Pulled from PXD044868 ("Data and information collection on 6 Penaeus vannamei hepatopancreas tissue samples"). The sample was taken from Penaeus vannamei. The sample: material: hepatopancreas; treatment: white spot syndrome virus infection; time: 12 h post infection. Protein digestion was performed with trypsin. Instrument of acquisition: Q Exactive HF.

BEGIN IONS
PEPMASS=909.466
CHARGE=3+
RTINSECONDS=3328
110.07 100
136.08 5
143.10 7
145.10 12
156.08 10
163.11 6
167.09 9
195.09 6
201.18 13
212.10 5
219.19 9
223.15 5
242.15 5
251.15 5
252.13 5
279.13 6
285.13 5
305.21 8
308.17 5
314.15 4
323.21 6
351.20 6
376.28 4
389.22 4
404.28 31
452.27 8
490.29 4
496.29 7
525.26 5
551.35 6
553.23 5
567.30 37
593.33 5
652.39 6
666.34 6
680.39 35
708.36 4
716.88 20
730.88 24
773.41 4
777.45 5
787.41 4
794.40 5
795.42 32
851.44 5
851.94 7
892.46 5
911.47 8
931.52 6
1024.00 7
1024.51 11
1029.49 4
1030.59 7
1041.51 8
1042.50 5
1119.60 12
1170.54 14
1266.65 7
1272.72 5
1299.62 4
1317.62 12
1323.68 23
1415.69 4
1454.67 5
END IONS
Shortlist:
#1 (itraq8)-FDLPPGVLEHFETATRDPSFF: confident
PTMs: an iTRAQ 8-plex tag on the N-terminus; Formula: C121[13C]7H184N29[15N]O36; Bonds covered: 10 of 20; Neutral mass: 2725.376 Da; Cleavage: one end was not made by the enzyme; Order taken from the database: P5-G6, L8-E9, T13-F21
Identified fragments:
  1041.51 y9
  1170.54 y10
  1317.62 y11
  1454.67 y12
  1024.00 y18²⁺
  452.27 b1
  567.30 b2
  680.39 b3
  777.45 b4
  931.52 b6
  1030.59 b7
  1272.72 b9
  1299.62 y11-H2O
  652.39 a3
  252.13 int PPG
  351.20 int PPGV
  593.33 int PPGVLE
  110.07 Imm-H